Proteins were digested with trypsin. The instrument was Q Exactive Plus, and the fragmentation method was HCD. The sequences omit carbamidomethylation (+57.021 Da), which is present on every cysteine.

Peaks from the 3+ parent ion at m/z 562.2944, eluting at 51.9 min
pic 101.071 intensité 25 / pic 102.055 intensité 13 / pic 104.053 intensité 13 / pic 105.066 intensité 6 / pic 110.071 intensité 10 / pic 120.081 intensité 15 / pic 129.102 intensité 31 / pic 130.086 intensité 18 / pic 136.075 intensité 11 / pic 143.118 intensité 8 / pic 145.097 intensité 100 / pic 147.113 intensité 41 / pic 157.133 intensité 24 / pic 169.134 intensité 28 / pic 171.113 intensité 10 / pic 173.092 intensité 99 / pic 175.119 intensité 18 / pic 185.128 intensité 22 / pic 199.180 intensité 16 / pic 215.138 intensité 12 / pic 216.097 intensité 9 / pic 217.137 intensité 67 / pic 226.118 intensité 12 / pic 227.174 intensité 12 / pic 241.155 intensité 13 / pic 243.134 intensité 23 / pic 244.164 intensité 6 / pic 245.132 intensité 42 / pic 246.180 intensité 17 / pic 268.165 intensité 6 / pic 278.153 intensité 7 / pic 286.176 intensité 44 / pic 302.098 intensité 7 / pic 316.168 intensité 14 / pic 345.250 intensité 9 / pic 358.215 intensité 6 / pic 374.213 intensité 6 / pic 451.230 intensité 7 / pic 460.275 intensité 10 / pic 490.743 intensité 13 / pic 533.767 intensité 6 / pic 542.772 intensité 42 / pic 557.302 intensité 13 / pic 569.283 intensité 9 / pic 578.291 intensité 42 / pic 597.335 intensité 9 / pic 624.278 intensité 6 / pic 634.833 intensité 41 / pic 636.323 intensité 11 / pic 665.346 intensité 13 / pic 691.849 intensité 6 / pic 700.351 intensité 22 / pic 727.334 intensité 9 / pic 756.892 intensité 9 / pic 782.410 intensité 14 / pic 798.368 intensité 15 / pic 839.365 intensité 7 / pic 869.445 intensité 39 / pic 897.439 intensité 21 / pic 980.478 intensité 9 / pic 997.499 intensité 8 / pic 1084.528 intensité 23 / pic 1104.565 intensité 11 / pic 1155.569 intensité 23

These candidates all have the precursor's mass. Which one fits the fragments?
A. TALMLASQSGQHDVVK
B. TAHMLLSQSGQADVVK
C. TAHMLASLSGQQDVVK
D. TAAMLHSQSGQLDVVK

Answer: A

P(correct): 99%
Interpreted peaks: Imm-Q = 101.07, Imm-M = 104.05, Imm-H = 110.07, y1-H2O = 129.10, y1-NH3 = 130.09, a2 = 145.10, y1 = 147.11, int. AL-CO = 157.13, b2 = 173.09, int. AL = 185.13, int. SQ = 216.10, int. LM-CO = 217.14, int. LM = 245.13, y2 = 246.18, b3-H2O = 268.17, b3 = 286.18, int. ALM = 316.17, y3 = 345.25, int. LML = 358.22, int. HDVV = 451.23, y4 = 460.28, y9-NH3++ = 490.74, y10-H2O++ = 533.77, y10++ = 542.77, y11-H2O++ = 569.28, y11++ = 578.29, y5 = 597.34, y12++ = 634.83, y13++ = 700.35, y14++ = 756.89, y7 = 782.41, y8 = 869.45, y9-NH3 = 980.48, y9 = 997.50, y10 = 1084.53, y11 = 1155.57